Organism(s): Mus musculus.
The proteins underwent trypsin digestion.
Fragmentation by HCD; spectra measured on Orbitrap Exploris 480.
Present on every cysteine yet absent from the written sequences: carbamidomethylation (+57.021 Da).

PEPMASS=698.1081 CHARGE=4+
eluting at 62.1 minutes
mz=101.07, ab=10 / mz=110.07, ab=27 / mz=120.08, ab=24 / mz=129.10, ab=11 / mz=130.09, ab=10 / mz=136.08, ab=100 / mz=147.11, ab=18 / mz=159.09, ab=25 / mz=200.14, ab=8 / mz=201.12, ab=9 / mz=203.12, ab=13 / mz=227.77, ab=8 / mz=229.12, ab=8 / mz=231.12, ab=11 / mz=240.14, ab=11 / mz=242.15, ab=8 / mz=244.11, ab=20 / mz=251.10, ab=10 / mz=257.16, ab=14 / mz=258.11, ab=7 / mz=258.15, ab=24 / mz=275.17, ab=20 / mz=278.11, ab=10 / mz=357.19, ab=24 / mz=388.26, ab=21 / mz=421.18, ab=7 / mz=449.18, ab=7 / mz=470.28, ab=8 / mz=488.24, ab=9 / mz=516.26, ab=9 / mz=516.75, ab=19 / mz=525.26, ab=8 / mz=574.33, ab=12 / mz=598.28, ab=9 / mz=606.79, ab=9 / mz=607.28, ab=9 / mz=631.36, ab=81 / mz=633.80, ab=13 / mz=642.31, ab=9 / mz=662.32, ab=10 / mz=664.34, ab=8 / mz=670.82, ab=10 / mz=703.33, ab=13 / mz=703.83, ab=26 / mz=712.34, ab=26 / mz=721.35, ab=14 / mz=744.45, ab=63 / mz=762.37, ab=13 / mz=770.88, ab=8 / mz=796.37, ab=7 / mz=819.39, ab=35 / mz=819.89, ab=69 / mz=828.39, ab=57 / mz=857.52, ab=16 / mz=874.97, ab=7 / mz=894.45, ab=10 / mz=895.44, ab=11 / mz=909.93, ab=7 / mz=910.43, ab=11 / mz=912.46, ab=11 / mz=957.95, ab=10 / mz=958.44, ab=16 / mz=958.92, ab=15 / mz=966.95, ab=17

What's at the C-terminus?
It is lysine (K).

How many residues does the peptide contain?
24 amino acid residues.

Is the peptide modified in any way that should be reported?
None to report.

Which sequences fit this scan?
QEAHFSLVHYAGTVDYNILGWLQK (0.99)

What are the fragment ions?
a1 (101.07), immonium H (110.07), immonium F (120.08), y1-H2O (129.10), y1-NH3 (130.09), immonium Y (136.08), y1 (147.11), immonium W (159.09), int SL (201.12), int LQ (242.15), int GW (244.11), y2-H2O (257.16), b2 (258.11), y2-NH3 (258.15), y2 (275.17), int YN (278.11), int LGW (357.19), y3 (388.26), b4-NH3 (449.18), int ILGW (470.28), b9-H2O++ (516.26), b9-NH3++ (516.75), b9++ (525.26), y4 (574.33), b10-NH3++ (598.28), b10++ (606.79), y5 (631.36), b11-NH3++ (633.80), b11++ (642.31), b12-NH3++ (662.32), b12++ (670.82), b13-H2O++ (712.34), b13++ (721.35), y6 (744.45), b14-NH3++ (762.37), b14++ (770.88), b7-NH3 (796.37), b15-H2O++ (819.39), b15-NH3++ (819.89), b15++ (828.39), y7 (857.52), b8-H2O (894.45), b8-NH3 (895.44), b16++ (909.93), b16++ iso1 (910.43), b8 (912.46), b17-H2O++ (957.95), b17-NH3++ (958.44), b17++ (966.95)

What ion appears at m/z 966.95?
Ion b17++ is the peak at m/z 966.95: the first 17 residues (QEAHFSLVHYAGTVDYN), charge 2+.

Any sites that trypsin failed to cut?
Zero.

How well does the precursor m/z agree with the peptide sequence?
Theory gives m/z 698.1066; the error is then +2.1 ppm.

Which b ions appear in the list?
b2, b8, b9, b10, b11, b12, b13, b14, b15, b16 and b17.